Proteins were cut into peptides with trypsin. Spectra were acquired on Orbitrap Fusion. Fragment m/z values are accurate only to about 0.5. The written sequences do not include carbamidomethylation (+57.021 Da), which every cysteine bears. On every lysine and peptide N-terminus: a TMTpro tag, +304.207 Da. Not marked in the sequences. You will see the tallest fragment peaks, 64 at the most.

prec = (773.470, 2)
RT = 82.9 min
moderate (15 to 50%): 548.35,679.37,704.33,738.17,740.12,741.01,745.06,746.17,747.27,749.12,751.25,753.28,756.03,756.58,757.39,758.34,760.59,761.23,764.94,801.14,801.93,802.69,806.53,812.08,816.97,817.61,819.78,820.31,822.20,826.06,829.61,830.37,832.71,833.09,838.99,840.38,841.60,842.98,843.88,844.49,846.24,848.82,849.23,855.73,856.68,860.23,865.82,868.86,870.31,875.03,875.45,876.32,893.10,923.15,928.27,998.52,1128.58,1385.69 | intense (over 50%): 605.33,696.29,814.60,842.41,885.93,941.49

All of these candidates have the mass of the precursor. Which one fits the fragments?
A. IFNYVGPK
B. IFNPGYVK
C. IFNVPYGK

A, namely IFNYVGPK. b and y ions matched: 8 for A, 3 for B and 3 for C.

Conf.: 98%
Peak annotations: 548.35 (y2) | 605.33 (y3) | 679.37 (b3) | 704.33 (y4) | 842.41 (b4) | 941.49 (b5) | 998.52 (b6) | 1128.58 (y7)